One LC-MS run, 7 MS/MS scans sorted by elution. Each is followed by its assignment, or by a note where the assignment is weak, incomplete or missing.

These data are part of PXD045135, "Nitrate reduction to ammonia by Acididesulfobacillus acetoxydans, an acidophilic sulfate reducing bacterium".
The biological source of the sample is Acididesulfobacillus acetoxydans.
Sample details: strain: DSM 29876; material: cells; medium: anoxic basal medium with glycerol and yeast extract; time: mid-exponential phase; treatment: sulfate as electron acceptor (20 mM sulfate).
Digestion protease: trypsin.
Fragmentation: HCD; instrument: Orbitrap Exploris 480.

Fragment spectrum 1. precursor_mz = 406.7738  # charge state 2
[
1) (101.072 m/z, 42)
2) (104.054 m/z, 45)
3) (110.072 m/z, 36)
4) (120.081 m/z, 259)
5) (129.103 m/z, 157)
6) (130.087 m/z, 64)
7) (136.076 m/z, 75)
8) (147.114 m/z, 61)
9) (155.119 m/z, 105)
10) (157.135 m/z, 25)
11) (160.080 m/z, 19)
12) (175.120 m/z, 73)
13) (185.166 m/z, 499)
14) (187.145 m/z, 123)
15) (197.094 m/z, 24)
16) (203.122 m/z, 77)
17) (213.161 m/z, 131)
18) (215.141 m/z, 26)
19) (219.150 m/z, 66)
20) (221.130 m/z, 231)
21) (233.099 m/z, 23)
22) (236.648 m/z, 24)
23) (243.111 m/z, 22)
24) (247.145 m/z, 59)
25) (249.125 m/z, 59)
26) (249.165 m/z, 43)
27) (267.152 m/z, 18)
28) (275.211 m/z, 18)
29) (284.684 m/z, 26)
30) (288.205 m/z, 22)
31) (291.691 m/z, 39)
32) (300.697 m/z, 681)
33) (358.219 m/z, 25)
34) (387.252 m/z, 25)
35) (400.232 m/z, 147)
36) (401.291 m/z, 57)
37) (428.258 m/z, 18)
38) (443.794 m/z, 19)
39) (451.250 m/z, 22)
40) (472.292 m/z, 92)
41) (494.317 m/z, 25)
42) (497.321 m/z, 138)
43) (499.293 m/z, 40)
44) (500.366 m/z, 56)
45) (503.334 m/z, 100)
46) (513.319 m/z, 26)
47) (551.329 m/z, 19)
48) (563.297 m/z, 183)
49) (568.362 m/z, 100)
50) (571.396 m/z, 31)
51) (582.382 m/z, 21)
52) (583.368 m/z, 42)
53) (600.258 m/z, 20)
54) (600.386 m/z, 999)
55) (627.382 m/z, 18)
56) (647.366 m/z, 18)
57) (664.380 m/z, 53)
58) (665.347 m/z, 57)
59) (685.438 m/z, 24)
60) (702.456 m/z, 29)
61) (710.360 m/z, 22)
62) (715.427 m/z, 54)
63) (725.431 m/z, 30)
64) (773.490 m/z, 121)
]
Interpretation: unassigned
Measured neutral mass: 811.533 Da

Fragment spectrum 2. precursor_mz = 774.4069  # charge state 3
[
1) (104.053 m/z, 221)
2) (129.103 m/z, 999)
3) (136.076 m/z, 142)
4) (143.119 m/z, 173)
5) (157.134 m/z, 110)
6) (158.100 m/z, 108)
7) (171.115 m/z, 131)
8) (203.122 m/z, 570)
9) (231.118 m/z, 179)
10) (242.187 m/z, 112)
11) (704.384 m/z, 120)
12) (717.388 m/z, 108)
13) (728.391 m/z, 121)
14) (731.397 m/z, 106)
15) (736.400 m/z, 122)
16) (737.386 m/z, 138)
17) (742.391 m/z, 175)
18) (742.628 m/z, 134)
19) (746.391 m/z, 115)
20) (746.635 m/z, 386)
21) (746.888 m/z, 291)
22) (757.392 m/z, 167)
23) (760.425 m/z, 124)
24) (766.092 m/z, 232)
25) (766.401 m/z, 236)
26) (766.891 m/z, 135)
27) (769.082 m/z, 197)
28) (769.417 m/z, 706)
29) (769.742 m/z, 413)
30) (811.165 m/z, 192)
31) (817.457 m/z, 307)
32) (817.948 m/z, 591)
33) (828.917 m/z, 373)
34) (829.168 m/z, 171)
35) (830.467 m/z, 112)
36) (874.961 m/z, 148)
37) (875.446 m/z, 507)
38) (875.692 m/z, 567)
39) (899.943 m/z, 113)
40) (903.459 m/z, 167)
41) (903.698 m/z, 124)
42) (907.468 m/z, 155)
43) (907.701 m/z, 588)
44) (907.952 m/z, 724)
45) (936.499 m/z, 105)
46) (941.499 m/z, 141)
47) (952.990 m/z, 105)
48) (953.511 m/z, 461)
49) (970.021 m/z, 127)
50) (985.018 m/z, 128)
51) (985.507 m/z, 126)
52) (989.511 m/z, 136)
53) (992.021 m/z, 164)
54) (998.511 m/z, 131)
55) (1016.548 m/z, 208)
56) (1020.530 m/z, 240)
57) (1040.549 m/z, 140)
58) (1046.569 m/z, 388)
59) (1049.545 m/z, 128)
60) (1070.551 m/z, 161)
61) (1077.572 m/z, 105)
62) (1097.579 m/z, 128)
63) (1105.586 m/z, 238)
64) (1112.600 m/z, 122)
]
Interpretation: unidentified
Measured neutral mass: 2320.199 Da

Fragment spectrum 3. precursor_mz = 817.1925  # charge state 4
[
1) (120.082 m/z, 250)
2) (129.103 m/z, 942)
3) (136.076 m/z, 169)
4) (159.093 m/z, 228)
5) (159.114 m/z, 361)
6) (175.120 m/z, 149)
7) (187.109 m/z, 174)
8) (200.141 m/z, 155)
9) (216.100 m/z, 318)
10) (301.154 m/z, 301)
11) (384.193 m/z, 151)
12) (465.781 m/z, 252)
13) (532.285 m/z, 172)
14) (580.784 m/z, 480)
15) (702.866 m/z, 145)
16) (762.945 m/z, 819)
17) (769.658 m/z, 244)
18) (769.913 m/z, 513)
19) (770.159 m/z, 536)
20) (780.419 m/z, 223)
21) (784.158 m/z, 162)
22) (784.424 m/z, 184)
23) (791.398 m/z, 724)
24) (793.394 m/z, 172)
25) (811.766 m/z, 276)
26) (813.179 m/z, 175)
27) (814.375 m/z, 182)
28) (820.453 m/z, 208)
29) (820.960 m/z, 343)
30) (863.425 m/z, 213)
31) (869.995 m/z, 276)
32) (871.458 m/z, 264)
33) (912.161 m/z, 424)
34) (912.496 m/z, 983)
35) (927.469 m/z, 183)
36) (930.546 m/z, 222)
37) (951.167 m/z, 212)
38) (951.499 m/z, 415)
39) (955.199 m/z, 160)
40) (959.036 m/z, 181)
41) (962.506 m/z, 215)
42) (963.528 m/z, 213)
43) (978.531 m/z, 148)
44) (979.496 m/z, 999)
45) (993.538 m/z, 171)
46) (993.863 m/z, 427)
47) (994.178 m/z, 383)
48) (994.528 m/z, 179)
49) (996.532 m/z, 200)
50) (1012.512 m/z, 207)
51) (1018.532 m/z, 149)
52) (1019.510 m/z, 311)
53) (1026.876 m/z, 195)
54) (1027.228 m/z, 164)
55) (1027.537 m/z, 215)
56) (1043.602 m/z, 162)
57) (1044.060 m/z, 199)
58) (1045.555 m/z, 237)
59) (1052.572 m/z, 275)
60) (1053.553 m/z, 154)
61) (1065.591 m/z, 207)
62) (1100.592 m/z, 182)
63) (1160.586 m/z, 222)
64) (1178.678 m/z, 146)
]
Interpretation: no reliable match
Measured neutral mass: 3264.741 Da

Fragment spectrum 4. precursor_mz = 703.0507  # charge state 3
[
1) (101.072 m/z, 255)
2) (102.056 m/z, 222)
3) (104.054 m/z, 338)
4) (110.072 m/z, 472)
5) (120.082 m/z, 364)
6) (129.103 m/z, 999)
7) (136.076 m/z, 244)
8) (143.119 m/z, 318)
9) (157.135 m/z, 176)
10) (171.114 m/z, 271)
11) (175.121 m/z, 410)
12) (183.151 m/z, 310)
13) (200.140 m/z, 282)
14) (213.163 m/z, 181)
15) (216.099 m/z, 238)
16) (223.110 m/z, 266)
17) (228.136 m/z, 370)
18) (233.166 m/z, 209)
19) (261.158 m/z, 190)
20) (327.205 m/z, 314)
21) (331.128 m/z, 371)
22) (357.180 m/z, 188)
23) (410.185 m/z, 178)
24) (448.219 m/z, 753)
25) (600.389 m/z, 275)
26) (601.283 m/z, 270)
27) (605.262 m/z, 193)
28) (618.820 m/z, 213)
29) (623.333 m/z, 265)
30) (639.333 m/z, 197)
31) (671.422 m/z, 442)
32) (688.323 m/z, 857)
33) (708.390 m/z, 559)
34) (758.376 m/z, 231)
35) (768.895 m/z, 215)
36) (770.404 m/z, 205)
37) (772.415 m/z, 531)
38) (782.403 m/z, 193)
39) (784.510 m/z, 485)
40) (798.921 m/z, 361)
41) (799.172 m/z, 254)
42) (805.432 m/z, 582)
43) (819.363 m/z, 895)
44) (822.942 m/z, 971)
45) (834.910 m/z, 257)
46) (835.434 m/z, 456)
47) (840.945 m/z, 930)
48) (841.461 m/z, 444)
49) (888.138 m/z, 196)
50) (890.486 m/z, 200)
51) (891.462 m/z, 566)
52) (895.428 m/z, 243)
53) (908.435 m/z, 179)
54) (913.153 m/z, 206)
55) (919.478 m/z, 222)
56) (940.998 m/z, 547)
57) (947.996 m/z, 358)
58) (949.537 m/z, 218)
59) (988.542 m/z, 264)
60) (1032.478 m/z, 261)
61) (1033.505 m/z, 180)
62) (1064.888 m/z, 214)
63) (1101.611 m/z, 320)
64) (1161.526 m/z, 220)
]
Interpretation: unidentified
Measured neutral mass: 2106.130 Da

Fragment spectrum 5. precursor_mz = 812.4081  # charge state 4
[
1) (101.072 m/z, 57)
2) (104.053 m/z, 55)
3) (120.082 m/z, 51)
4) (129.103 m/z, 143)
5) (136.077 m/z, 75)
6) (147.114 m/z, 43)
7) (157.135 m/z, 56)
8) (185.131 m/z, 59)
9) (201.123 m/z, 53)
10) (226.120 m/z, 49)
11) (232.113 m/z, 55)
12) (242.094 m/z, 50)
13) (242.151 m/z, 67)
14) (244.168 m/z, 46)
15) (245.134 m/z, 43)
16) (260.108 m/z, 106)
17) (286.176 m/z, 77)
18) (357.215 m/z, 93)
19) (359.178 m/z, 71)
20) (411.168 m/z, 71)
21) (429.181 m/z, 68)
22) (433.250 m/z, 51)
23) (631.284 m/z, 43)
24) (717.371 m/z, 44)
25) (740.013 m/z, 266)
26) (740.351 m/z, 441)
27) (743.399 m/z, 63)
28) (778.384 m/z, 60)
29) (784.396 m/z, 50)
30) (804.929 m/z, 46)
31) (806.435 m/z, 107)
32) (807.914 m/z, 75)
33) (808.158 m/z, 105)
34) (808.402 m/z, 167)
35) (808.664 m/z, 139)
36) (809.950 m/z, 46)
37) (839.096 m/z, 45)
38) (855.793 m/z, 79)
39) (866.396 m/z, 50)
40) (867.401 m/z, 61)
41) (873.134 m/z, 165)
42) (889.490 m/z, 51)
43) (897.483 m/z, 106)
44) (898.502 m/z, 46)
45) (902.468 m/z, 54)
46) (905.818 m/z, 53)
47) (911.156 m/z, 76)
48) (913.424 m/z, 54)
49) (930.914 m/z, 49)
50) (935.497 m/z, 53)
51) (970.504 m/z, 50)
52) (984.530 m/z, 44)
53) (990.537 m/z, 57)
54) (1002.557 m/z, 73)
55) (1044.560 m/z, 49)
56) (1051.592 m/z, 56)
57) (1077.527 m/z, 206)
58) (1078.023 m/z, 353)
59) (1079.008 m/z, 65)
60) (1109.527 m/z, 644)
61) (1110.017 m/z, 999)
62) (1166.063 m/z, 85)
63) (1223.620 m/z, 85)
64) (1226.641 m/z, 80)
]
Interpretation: no confident match
Measured neutral mass: 3245.603 Da

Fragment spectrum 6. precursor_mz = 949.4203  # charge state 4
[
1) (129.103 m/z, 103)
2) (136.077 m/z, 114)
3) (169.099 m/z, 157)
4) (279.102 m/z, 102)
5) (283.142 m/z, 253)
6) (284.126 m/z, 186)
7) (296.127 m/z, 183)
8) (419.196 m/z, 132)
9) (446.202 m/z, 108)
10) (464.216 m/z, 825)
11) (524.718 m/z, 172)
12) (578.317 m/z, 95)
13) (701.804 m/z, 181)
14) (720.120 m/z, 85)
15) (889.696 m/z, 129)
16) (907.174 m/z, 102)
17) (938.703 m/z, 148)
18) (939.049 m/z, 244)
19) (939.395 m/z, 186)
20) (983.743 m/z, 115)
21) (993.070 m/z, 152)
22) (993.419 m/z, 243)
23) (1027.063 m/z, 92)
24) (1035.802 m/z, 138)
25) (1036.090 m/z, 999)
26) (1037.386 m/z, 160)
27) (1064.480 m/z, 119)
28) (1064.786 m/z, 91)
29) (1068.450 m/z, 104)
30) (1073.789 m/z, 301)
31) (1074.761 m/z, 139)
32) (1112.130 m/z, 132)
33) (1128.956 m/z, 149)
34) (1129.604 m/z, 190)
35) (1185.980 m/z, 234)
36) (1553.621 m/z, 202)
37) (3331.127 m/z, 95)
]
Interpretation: no confident match
Measured neutral mass: 3793.652 Da

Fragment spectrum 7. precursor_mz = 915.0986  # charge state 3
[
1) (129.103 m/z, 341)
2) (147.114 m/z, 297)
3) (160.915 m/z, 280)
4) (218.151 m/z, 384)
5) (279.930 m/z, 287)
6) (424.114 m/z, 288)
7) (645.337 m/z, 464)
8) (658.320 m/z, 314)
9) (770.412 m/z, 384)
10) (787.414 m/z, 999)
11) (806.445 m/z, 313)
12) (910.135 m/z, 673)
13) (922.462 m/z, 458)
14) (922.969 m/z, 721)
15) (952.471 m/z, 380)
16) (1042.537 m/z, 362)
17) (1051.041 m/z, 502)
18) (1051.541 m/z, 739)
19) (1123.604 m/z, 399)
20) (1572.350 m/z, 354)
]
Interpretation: unknown
Measured neutral mass: 2742.274 Da